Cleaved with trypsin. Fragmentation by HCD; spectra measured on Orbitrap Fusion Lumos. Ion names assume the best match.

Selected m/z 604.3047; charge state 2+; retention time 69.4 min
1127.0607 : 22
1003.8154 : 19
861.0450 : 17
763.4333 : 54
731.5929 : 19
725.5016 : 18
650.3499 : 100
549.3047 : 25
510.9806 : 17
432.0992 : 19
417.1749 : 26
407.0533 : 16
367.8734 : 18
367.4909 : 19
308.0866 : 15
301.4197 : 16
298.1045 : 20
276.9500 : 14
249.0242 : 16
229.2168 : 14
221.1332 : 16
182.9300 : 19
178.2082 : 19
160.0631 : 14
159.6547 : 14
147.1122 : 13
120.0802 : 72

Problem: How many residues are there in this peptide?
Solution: 11 residues long.

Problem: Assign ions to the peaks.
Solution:
m/z 147.1122: y1
m/z 549.3047: y5
m/z 650.3499: y6
m/z 763.4333: y7
m/z 298.1045: b3
m/z 120.0802: imm F

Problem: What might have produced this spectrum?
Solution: [Gln->pyro-Glu]-QADFLTMASLK
Match confidence: very strong, 99%

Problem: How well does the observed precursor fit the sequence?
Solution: Theoretical m/z = 604.3050, thus error = -0.5 ppm.